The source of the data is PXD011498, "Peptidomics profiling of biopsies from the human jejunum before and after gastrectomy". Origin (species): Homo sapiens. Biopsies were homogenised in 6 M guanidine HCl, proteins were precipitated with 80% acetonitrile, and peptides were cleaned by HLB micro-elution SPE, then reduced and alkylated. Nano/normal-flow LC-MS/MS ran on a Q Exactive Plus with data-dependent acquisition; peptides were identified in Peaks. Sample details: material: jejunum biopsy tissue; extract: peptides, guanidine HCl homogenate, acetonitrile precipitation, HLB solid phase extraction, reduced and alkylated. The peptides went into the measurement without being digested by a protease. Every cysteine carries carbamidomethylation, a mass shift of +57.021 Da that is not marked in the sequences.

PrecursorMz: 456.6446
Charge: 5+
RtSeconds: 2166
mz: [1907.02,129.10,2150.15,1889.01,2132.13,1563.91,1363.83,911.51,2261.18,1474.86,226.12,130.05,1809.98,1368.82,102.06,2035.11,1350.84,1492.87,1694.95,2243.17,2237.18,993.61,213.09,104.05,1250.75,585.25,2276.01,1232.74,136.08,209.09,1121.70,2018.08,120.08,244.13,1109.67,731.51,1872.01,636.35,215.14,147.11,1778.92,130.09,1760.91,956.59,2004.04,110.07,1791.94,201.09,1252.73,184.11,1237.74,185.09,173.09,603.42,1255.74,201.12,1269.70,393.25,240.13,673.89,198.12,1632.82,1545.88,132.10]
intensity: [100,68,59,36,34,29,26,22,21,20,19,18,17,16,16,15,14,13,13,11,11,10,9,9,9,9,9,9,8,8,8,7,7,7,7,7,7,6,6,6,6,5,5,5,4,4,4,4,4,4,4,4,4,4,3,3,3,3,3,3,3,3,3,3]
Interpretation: (+42.01)-SDKPDMAEIEKFDKSKLKK (secure, 99%)
Chemical formula: C100H167N25O33S; Calculated mass: 2278.1879 Da; Bonds covered: 14 of 18; Protein's organism: Homo sapiens; Neutral mass: 2278.187 Da; Stretches of unproven order: F12-D13, S15-K18
Fragment ions:
147.11	y1
603.42	y5
731.51	y6
993.61	y8
1121.70	y9
1250.75	y10
1363.83	y11
1492.87	y12
1563.91	y13
1694.95	y14
1809.98	y15
1907.02	y16
636.35	y16 3+
2035.11	y17
2150.15	y18
130.05	b1
585.25	b5
129.10	y1-H2O
130.09	y1-NH3
1232.74	y10-H2O
1474.86	y12-H2O
1889.01	y16-H2O
2132.13	y18-H2O
102.06	a1
173.09	internal AE-CO
185.09	internal PD-CO
201.09	internal AE
213.09	internal PD
244.13	internal DK
104.05	imm. M
120.08	imm. F